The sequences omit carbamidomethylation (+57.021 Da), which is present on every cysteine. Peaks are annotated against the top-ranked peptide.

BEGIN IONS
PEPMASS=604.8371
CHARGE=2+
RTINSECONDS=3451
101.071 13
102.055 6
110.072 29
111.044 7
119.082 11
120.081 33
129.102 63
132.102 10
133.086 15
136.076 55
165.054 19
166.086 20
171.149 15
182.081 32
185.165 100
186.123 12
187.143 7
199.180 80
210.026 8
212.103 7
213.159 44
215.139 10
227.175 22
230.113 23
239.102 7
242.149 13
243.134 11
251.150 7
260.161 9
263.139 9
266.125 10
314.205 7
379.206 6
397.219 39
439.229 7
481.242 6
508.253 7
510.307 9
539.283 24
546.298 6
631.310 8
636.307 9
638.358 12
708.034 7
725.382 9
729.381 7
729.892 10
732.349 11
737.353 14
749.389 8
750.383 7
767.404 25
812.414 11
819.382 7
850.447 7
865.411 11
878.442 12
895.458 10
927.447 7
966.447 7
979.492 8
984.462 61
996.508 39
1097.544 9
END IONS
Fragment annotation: 132.102 -> y1 +L | 260.161 -> y2 +Q | 397.219 -> y3 +H | 510.307 -> y4 +L | 638.358 -> y5 +Q | 767.404 -> y6 +E | 895.458 -> y7 +Q | 996.508 -> y8 +T | 213.159 -> b2 +VL | 314.205 -> b3 +T | 539.283 -> b9++ | 242.149 -> y2-H2O | 243.134 -> y2-NH3 | 379.206 -> y3-H2O | 749.389 -> y6-H2O | 750.383 -> y6-NH3 | 878.442 -> y7-NH3 | 439.229 -> y7-H2O++ | 979.492 -> y8-NH3 | 546.298 -> y9-H2O++ | 185.165 -> a2 | 508.253 -> int EQLH | 101.071 -> imm Q | 102.055 -> imm E | 110.072 -> imm H
Best match: VLTQEQLHQL
Confidence: 0.99
Modifications: none; Chemical formula: C53H89N15O17; Precursor mass error: +2.9 ppm; Share of listed intensity explained: 41%; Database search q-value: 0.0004

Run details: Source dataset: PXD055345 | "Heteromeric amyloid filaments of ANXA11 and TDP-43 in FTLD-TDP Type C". The biological source of the sample is Homo sapiens. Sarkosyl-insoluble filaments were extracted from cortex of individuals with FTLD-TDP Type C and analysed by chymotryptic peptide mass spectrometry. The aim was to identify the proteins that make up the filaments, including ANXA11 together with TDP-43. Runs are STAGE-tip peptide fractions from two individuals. Recorded for this sample: material: prefrontal cortex, sarkosyl-insoluble filament extract; clinical group: FTLD-TDP type C; extract: sarkosyl-insoluble, chymotrypsin digest; fraction: 3. Peptides were generated by digestion with chymotrypsin. These are HCD spectra acquired on Q Exactive Plus.